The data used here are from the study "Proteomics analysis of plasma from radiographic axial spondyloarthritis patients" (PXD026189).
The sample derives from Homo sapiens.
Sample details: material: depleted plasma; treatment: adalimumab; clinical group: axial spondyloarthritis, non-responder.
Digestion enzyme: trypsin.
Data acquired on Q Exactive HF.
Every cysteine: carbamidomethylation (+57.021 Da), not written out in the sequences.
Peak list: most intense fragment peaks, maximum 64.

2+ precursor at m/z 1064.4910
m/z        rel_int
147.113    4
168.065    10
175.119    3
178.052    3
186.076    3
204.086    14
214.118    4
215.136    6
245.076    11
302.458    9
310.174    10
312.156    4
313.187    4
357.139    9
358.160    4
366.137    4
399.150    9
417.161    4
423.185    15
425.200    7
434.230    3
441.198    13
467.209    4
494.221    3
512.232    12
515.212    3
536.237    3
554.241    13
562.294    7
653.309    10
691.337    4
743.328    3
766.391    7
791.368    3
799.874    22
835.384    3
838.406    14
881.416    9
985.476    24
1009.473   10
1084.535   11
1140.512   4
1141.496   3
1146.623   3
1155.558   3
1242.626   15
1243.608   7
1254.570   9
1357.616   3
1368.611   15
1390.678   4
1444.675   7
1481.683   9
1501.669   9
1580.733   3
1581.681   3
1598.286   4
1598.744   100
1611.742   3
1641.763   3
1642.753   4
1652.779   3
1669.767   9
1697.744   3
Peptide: EN[+0.9840]LTAPGSDSAVFFEQGTTR
Certainty: near certain
Not ruled out: none close
PTMs: deamidation on N2; Calculated mass: 2126.9756 Da; Error: -3.8 ppm; Matched intensity: 55%; Bond coverage: 16 of 19; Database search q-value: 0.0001; Precursor neutral mass: 2126.967 Da
Ions assigned:
1598.744	y15
985.476	y8
799.874	y15 2+
1242.626	y11
838.406	y7
441.198	b4-H2O
512.232	b5-H2O
1084.535	y9
245.076	b2
1669.767	y16
1501.669	y14
357.139	internal PGSD
562.294	y5
1444.675	y13
691.337	y6
358.160	b3
1652.779	y16-NH3
1580.733	y15-H2O
835.384	y16 2+
1155.558	y10
1357.616	y12
434.230	y4
515.212	internal PGSDSA
791.368	y15-NH3 2+
175.119	y1